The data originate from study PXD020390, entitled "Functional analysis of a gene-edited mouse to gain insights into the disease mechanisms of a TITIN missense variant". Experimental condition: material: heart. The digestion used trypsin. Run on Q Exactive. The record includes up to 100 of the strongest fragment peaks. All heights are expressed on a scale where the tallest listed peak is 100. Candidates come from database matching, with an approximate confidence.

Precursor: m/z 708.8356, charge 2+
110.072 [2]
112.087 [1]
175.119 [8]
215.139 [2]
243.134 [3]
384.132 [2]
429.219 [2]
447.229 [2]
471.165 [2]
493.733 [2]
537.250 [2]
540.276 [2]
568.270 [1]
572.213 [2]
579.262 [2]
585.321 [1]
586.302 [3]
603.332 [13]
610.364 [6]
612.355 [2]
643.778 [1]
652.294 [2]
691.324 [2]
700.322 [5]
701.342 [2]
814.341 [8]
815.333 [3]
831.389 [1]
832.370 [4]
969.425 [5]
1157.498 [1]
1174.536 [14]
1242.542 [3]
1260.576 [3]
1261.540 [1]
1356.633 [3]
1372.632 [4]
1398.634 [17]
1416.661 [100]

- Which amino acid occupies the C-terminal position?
  Arginine, R.

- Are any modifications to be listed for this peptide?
  No, none.

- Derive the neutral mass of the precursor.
  Result 1415.657 Da; calc: (m/z − 1.00728) × 2.

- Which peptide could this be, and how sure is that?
  1) IETSHMDGTNRR - high, 99%

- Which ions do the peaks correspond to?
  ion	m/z
precursor	1416.661
y10	1174.536
y5	603.332
b7	814.341
y1	175.119
precursor-NH3++	700.322
y8-NH3	969.425
y7-NH3	832.370
b11	1242.542
y5-NH3	586.302
b2	243.134
imm(H)	110.072
y8++	493.733
a5	540.276
y11++	652.294
y10-NH3++	579.262
a2	215.139
internal HMD	384.132
internal GTNR	429.219
y9++	537.250
internal SHMD	471.165
y11-NH3++	643.778
y5-H2O	585.321
b5	568.270
imm(R-NH3)	112.087
y7-H2O	831.389